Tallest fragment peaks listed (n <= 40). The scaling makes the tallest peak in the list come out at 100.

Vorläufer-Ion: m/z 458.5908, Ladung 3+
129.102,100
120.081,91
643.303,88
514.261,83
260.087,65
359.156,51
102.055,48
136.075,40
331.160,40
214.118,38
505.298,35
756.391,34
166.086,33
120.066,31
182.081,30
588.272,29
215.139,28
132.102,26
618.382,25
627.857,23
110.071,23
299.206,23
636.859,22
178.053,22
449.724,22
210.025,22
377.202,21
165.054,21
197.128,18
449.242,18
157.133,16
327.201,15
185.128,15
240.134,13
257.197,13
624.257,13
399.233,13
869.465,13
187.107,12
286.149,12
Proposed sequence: REIDELIKKET
Match confidence: almost certain, 99%
Next best: none
Modified residues: none | Precursor mass error: -4.1 ppm | Explained intensity: 33% | Bond coverage: 8 of 10 | Measured neutral mass: 1372.751 Da
Labelled peaks: 643.30 -> b5, 514.26 -> b4, 102.06 -> y1-H2O, 505.30 -> y4, 756.39 -> b6, 120.07 -> y1, 618.38 -> y5, 627.86 -> b10++, 377.20 -> y3, 399.23 -> b3, 869.47 -> b7, 286.15 -> b2

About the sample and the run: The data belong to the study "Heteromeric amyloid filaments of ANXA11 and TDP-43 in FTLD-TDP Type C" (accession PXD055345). The sample is from Homo sapiens. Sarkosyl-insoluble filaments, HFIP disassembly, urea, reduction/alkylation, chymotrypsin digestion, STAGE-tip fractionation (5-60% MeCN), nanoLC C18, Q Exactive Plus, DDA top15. Sample conditions: material: prefrontal cortex, sarkosyl-insoluble filament extract; clinical group: FTLD-TDP type C; extract: sarkosyl-insoluble, chymotrypsin digest; fraction: 1. Enzyme: chymotrypsin. MS instrument: Q Exactive Plus | fragmentation: HCD.